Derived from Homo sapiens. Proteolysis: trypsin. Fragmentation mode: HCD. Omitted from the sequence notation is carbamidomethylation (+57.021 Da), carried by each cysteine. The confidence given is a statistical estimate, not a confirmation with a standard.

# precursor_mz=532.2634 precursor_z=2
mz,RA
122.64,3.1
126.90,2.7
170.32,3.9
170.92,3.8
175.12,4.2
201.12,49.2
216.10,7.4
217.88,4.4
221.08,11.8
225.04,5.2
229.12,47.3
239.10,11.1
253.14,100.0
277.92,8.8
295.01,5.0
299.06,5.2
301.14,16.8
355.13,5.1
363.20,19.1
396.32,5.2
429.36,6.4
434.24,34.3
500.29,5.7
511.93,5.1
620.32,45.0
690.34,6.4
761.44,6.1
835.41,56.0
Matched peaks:
835.41,y7
201.12,a2
229.12,b2
620.32,y5
434.24,y4
363.20,y3
216.10,int(SQ)
175.12,y1
Top hit: VQ(deam)SQWASTR
Estimated probability: 99%
Alternatives: n/a
Modifications: deamidation on Q2 | Formula: C45H70N14O16 | Calculated monoisotopic mass: 1062.5094 Da | Matched intensity: 54% | Backbone bonds with an ion: 5 of 8 | Organism: Homo sapiens | Measured neutral mass: 1062.512 Da | Stretches of unproven order: V1-Q2, S3-Q4, S7-T8